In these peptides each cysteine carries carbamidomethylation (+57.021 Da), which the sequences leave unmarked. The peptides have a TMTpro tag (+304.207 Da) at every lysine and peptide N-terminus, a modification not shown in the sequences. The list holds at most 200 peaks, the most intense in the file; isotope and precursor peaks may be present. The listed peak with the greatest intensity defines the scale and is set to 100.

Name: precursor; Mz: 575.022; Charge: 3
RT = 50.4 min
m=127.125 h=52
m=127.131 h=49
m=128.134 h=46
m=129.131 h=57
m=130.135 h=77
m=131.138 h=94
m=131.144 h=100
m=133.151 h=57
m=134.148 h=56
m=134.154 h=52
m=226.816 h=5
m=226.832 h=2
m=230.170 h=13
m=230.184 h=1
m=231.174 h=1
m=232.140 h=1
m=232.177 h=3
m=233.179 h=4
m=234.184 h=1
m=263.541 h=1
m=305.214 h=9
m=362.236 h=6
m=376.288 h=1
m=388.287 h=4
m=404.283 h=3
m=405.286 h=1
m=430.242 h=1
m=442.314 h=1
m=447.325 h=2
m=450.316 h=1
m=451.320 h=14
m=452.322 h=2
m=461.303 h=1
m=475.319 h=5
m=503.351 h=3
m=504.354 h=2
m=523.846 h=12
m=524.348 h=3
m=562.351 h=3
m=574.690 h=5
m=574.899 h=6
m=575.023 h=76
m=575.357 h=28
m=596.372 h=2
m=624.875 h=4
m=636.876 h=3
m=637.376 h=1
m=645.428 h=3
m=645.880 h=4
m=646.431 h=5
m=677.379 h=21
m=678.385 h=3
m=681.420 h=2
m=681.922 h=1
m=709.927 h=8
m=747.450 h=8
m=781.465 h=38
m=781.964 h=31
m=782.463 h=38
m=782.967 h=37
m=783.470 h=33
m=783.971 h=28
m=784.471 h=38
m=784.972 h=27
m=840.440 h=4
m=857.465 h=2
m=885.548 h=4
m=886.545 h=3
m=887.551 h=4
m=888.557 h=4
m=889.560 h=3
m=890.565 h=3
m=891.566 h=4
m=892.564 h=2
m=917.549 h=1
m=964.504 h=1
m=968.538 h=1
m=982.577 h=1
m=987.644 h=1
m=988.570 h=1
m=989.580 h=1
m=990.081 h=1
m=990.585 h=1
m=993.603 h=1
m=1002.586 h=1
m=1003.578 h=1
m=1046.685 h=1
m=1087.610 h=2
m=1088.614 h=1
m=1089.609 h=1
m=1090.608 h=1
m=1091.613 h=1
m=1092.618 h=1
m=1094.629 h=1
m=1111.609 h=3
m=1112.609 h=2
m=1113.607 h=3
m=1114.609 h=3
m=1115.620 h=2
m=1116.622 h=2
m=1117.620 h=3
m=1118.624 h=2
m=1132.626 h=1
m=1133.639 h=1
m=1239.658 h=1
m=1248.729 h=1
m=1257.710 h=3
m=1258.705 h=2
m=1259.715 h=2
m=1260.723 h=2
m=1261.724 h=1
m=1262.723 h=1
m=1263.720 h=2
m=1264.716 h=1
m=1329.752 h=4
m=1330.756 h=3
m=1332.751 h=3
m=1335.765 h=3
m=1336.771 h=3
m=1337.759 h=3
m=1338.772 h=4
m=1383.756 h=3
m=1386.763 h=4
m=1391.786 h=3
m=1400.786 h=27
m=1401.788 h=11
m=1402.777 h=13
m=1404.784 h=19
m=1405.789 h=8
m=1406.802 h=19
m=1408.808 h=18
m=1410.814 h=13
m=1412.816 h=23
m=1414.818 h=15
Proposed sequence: GLSDYKK (0.99)
Modifications: only the fixed ones
Elemental formula: C60[13C]21H134N12[15N]6O21
Theoretical neutral mass: 1722.0498 Da
Species: Bdellovibrio bacteriovorus
Neutral mass: 1722.044 Da
Annotation:
  451.320 y1
  442.314 y2²⁺
  1046.685 y3
  523.846 y3²⁺
  624.875 y5²⁺
  681.420 y6²⁺
  362.236 b1
  475.319 b2
  562.351 b3
  677.379 b4
  840.440 b5
  636.876 b6²⁺
  447.325 a2
  575.023 prec³⁺
  305.214 intact tag
  127.125 tag reporter
  127.131 tag reporter
  128.134 tag reporter
  129.131 tag reporter
  130.135 tag reporter
  131.138 tag reporter
  131.144 tag reporter
  133.151 tag reporter
  134.148 tag reporter
  134.154 tag reporter
  452.322 y1+i
  524.348 y3²⁺+i
  575.357 prec³⁺+i
  637.376 b6²⁺+i
  678.385 b4+i
  681.922 y6²⁺+i

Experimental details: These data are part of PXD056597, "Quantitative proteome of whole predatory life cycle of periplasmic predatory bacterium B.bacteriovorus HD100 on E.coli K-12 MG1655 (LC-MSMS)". Derived from Bdellovibrio bacteriovorus HD100. Conditions of this sample: strain: HD100 and K-12 MG1655; material: cell pellet; genotype: wild type; medium: Ca/HEPES buffer. Digestion was done with trypsin. The measurements were made on Orbitrap Fusion Lumos.